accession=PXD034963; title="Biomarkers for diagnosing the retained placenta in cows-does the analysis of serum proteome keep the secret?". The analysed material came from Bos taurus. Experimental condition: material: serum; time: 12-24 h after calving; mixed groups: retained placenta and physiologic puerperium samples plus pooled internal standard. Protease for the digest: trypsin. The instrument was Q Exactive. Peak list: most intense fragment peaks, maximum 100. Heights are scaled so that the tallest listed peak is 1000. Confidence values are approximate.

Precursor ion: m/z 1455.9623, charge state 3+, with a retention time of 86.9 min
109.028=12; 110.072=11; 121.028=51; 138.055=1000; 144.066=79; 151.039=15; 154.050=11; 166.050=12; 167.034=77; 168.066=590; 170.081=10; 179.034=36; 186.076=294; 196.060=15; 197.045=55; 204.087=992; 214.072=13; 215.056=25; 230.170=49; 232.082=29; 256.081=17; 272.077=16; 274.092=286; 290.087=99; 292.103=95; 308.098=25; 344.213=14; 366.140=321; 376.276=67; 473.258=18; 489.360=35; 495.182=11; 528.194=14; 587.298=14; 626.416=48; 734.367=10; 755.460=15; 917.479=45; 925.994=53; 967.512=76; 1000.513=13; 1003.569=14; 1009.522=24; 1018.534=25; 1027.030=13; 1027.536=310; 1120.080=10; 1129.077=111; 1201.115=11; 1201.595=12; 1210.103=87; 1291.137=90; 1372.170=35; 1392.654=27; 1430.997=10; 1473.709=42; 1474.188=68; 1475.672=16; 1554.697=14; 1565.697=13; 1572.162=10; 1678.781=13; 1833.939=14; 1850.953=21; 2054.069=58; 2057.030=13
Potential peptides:
  [TMT6plex]-NENFNFTEHLK[TMT6plex] carrying about 2515 Da of N-glycan of unsettled composition - 90%
Observed mass: 4364.865 Da
Ions assigned:
mz,ion
110.072,immonium H
138.055,HexNAc fragment
144.066,HexNAc fragment
168.066,HexNAc-2H2O
186.076,HexNAc-H2O
204.087,HexNAc
230.170,tag ion
344.213,b1
366.140,HexHexNAc
376.276,y1
473.258,b2
489.360,y2
528.194,Hex2HexNAc
587.298,b3
626.416,y3
734.367,b4
755.460,y4
925.994,Y0^2
1003.569,y6
1027.536,Y1^2
1129.077,Y2^2
1210.103,Y3^2
1291.137,Y4^2
2054.069,Y1